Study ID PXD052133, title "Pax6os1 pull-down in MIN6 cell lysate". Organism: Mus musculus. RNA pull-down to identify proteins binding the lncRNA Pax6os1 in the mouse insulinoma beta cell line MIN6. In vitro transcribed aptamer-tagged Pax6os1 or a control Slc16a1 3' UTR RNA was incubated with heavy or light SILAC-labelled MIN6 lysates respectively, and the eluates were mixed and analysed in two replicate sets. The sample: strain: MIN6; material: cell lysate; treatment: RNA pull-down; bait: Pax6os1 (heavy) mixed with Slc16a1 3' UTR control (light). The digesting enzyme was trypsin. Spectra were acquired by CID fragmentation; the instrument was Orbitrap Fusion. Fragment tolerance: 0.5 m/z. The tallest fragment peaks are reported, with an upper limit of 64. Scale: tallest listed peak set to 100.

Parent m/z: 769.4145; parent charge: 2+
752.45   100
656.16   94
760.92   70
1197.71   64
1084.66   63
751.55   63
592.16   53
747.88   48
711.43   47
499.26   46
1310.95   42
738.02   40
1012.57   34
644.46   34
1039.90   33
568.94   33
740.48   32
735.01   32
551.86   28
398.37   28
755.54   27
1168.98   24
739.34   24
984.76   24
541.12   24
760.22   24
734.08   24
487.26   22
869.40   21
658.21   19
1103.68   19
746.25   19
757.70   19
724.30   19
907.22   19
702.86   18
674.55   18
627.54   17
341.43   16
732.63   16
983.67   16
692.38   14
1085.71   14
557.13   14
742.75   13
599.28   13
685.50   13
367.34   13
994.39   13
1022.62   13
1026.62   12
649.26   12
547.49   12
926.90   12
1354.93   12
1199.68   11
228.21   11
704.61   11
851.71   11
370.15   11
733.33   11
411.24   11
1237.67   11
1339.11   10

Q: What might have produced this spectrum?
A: NILLTNEQLENAR[Label:13C(6)15N(4)]
Certainty: 99%

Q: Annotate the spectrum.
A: 228.21 is b2 | 341.43 is b3 | 370.15 is y3 | 499.26 is y4 | 656.16 is y11++ | 740.48 is y6 | 869.40 is y7 | 983.67 is y8 | 1022.62 is b9-NH3 | 1039.90 is b9 | 1084.66 is y9 | 1085.71 is y9 isotope | 1197.71 is y10 | 1310.95 is y11

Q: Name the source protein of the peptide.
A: Sideroflexin-1 (Sfxn1, Q99JR1), residues 36 to 48.

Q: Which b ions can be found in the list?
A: b2, b3 and b9.

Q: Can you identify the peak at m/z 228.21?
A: At m/z 228.21 the ion is b2, which denotes the first 2 residues (NI), charge 1+.

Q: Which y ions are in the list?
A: y3, y4, y6, y7, y8, y9, y10 and y11.